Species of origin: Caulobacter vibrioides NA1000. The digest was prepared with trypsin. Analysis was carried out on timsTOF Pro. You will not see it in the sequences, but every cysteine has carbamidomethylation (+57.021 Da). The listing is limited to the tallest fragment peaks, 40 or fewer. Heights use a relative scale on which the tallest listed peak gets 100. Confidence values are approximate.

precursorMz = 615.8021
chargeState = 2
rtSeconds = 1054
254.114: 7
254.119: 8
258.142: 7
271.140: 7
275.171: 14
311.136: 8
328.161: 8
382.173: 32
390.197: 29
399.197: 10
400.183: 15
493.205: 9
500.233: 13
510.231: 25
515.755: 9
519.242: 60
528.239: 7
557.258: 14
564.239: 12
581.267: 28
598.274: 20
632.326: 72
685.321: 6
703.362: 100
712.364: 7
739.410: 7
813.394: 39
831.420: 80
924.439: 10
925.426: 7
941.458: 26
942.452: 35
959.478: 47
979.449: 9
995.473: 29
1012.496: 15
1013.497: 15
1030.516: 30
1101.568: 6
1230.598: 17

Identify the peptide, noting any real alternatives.
EAAQQALEDQK (firm, 99%)

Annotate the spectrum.
y2 = 275.171 | y3 = 390.197 | y4 = 519.242 | y5 = 632.326 | y6 = 703.362 | y7 = 831.420 | y8 = 959.478 | y9 = 1030.516 | y9^2 = 515.755 | b4 = 400.183 | b5 = 528.239 | b7 = 712.364 | y2-NH3 = 258.142 | y8-H2O = 941.458 | y8-NH3 = 942.452 | y9-H2O = 1012.496 | y9-NH3 = 1013.497 | b3-H2O = 254.114 | b4-H2O = 382.173 | b5-H2O = 510.231 | b6-H2O = 581.267 | parent = 1230.598 | internal AAQ = 271.140 | internal AQQ = 328.161 | internal AAQQ = 399.197